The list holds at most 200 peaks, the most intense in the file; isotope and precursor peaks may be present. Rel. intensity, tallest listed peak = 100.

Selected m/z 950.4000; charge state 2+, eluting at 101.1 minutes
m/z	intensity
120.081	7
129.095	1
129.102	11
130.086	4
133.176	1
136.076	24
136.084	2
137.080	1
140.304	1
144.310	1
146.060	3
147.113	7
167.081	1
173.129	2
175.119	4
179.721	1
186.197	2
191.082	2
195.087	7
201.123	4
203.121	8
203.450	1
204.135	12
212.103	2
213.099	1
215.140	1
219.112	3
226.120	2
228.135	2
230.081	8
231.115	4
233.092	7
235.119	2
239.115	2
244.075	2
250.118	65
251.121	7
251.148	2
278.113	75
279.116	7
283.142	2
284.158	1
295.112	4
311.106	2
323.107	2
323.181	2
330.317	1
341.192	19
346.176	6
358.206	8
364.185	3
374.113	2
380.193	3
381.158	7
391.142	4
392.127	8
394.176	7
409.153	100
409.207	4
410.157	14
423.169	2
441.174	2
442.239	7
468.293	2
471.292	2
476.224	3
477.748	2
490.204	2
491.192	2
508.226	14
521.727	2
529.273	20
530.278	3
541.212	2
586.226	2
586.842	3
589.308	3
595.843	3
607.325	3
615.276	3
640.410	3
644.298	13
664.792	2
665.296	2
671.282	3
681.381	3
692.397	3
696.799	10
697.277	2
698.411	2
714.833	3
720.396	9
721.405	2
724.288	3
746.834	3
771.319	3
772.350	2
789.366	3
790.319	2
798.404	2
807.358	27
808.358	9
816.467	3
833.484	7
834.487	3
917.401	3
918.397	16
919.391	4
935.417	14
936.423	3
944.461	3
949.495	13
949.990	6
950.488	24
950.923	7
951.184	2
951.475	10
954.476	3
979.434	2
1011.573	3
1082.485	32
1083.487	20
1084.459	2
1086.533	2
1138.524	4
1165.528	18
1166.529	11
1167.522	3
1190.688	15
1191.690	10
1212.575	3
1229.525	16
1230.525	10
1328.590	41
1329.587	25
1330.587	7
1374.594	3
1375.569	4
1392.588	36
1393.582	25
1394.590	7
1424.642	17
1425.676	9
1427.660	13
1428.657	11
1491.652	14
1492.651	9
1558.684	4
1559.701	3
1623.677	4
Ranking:
#1 NYMVYM[Oxidation]FQYDSTHGK, probability 0.99
Mods: oxidation on M6 | Molecular formula: C85H118N20O26S2 | Calculated mass: 1898.7968 Da | Share of listed intensity explained: 72% | Protein match: Glyceraldehyde-3-phosphate dehydrogenase (GAPDH, P04406) | Taxon: Homo sapiens | Neutral mass: 1898.785 Da | Order not fixed by the main ion series: N1-Y2
Matched peaks:
m/z 120.081: immonium F
m/z 129.102: y1-H2O
m/z 130.086: y1-NH3
m/z 136.076: immonium Y
m/z 137.080: immonium Y 13C
m/z 147.113: y1
m/z 195.087: HG internal
m/z 203.121: MV-CO internal
m/z 204.135: y2
m/z 231.115: MV internal
m/z 239.115: TH internal
m/z 250.118: a2
m/z 251.121: a2 13C
m/z 278.113: b2
m/z 279.116: b2 13C
m/z 295.112: YM internal
m/z 311.106: YM[Oxidation] internal
m/z 323.181: y3-H2O
m/z 341.192: y3
m/z 381.158: a3
m/z 391.142: b3-H2O
m/z 392.127: b3-NH3
m/z 394.176: YMV internal
m/z 409.153: b3
m/z 410.157: b3 13C
m/z 423.169: M[Oxidation]FQ internal
m/z 441.174: DSTH internal
m/z 442.239: y4
m/z 490.204: b4-H2O
m/z 491.192: b4-NH3
m/z 508.226: b4
m/z 529.273: y5
m/z 530.278: y5 13C
m/z 541.212: MVYM[Oxidation] internal
m/z 644.298: y6
m/z 671.282: b5
m/z 696.799: y11^2+
m/z 807.358: y7
m/z 808.358: y7 13C
m/z 917.401: y8-H2O
m/z 918.397: y8-NH3
m/z 935.417: y8
m/z 936.423: y8 13C
m/z 1082.485: y9
m/z 1083.487: y9 13C
m/z 1165.528: y10-CH4SO
m/z 1166.529: y10-CH4SO 13C
m/z 1229.525: y10
m/z 1230.525: y10 13C
m/z 1328.590: y11-CH4SO
m/z 1329.587: y11-CH4SO 13C
m/z 1330.587: y11-CH4SO 13C2
m/z 1374.594: y11-H2O
m/z 1375.569: y11-NH3
m/z 1392.588: y11
m/z 1393.582: y11 13C
m/z 1394.590: y11 13C2
m/z 1427.660: y12-CH4SO
m/z 1428.657: y12-CH4SO 13C
m/z 1491.652: y12
m/z 1492.651: y12 13C

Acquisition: Sample: Homo sapiens. Conditions of this sample: run type: fraction series; strain: HEK293; material: cells; dose: 250 µg peptide; fraction: 06. Spectra were acquired by HCD fragmentation.